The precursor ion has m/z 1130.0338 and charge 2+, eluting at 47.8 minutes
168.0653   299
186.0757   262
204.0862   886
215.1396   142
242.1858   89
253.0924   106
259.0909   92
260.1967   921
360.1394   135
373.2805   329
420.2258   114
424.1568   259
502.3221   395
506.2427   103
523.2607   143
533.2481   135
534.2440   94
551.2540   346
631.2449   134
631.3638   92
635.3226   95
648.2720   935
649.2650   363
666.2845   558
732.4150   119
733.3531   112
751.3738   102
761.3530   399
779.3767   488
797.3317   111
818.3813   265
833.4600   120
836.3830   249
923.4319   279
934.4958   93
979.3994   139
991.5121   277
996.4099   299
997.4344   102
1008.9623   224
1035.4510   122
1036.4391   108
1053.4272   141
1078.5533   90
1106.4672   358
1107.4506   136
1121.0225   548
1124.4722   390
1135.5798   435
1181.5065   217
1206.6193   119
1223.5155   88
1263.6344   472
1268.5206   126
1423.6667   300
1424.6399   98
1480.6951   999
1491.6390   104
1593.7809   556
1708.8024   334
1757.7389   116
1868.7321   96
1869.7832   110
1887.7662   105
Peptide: EIGNHDLGC(+57.02)GAGSGTTTEEILK
Confidence in the match: high, 99%
Modifications: carbamidomethylation on C9
Molecular formula: C92H151N27O37S
Monoisotopic mass: 2258.0485 Da
Mass error: +2.0 ppm
Explained intensity: 82%
Species: Dreissena polymorpha
Residues whose order the peaks leave open: E1-I2, G3-N4, L21-K22
Fragment assignments: {"1480.6951": "y15", "648.2720": "b6-H2O", "260.1967": "y2", "666.2845": "b6", "1593.7809": "y16", "1121.0225": "prec-H2O^2", "779.3767": "b7", "1263.6344": "y13", "1135.5798": "y11", "761.3530": "b7-H2O", "502.3221": "y4", "1124.4722": "b11", "649.2650": "b6-NH3", "1106.4672": "b11-H2O", "551.2540": "b5", "1708.8024": "y17", "373.2805": "y3", "1423.6667": "y14", "996.4099": "b9", "923.4319": "y18^2", "991.5121": "y9", "818.3813": "b8-H2O", "424.1568": "internal GNHD", "836.3830": "b8", "1008.9623": "y20^2", "1181.5065": "b12", "523.2607": "a5", "215.1396": "a2", "1053.4272": "b10", "979.3994": "b9-NH3", "1107.4506": "b11-NH3", "360.1394": "internal TEE", "533.2481": "b5-H2O", "1268.5206": "b13", "833.4600": "y7", "732.4150": "y6", "1206.6193": "y12", "1757.7389": "b18", "1869.7832": "b19-NH3", "253.0924": "internal HD", "751.3738": "a7", "934.4958": "y8", "631.3638": "y5", "259.0909": "internal EE", "1078.5533": "y10", "242.1858": "y2-H2O"}

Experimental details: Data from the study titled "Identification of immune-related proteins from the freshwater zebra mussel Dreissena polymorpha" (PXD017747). The analysed material came from Dreissena polymorpha. Proteins were proteolysed with trypsin. Data acquired on Q Exactive HF.